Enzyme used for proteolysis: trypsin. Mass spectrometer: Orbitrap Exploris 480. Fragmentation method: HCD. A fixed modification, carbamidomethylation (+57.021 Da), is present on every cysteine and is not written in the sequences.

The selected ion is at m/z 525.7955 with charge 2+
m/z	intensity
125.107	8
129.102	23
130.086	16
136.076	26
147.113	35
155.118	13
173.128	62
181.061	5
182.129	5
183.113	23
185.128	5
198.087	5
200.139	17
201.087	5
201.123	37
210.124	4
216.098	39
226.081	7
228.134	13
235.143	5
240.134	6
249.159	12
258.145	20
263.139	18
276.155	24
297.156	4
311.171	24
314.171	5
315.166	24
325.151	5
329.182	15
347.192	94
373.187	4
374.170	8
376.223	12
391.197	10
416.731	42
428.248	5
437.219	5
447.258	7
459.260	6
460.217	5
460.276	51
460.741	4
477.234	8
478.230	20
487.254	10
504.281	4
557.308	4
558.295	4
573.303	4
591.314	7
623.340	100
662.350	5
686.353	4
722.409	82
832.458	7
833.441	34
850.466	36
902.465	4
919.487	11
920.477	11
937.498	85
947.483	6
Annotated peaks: y1+ 147.113, y2+ 276.155, y3+ 347.192, y4+ 460.276, y5+ 623.340, y6+ 722.409, y7+ 850.466, y8+ 937.498, b2+ 201.123, b3+ 329.182, b4+ 428.248, b5+ 591.314, y1-H2O+ 129.102, y1-NH3+ 130.086, y2-H2O+ 258.145, y7-H2O+ 832.458, y7-NH3+ 833.441, y7-H2O++ 416.731, y8-H2O+ 919.487, y8-NH3+ 920.477, y8-NH3++ 460.741, b2-H2O+ 183.113, b3-H2O+ 311.171, b5-H2O+ 573.303, a2+ 173.128, int IA 185.128, int SQ-H2O 198.087, int QV-CO 200.139, int AE 201.087, int SQ 216.098, int QV 228.134, int VY-CO 235.143, int VY 263.139, int SQV-H2O 297.156, int IAE 314.171, int SQV 315.166, int VYI 376.223, int QVY 391.197, int VYIA 447.258, int YIAE 477.234, int SQVY 478.230, int QVYI 504.281, Imm-Y 136.076
First choice: LSQVYIAEK
Confidence in the match: 99%
Other candidates: n/a
Calculated mass: 1049.5757 Da
Mass error: +0.7 ppm
Measured neutral mass: 1049.576 Da
Residues whose order the peaks leave open: none